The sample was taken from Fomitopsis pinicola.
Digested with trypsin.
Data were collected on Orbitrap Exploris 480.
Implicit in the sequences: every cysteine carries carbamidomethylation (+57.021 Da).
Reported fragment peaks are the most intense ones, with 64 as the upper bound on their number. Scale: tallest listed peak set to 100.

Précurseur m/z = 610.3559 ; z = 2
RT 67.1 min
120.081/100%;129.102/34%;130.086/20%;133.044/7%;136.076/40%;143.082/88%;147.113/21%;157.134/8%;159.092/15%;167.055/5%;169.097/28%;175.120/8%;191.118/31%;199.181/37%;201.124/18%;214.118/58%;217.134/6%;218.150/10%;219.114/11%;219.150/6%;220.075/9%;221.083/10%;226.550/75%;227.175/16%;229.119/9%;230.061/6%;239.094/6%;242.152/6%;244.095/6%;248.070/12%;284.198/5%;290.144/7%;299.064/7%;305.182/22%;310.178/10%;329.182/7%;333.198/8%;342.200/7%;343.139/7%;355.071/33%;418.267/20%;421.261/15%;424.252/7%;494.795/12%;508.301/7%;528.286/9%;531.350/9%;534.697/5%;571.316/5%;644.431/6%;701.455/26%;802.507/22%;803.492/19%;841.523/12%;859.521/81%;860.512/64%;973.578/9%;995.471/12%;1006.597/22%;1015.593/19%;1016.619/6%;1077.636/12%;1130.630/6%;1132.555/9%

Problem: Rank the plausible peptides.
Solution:
- AAAFGTGLILSAK: 0.99

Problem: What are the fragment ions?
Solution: y(1) at 147.11 | y(2) at 218.15 | y(3) at 305.18 | y(4) at 418.27 | y(5) at 531.35 | y(6) at 644.43 | y(7) at 701.46 | y(8) at 802.51 | y(9) at 859.52 | y(10) at 1006.60 | y(11) at 1077.64 | b(2) at 143.08 | b(3) at 214.12 | y(1)-H2O at 129.10 | y(1)-NH3 at 130.09 | y(2)-NH3 at 201.12 | y(9)-H2O at 841.52 | y(9)-H2O^2 at 421.26 | y(10)-H2O^2 at 494.80 | int AF-CO at 191.12 | int LI-CO at 199.18 | int AF at 219.11 | int LI at 227.18 | int GLI at 284.20 | int GTGL at 329.18 | F immonium at 120.08

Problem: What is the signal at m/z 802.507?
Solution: m/z 802.507 is labelled y(8), which refers to the last 8 residues (TGLILSAK), charge 1+.

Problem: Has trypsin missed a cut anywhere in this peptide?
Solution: The peptide contains none.

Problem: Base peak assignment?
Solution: Ion: F immonium. m/z: 120.081. Corresponds to the immonium ion of phenylalanine.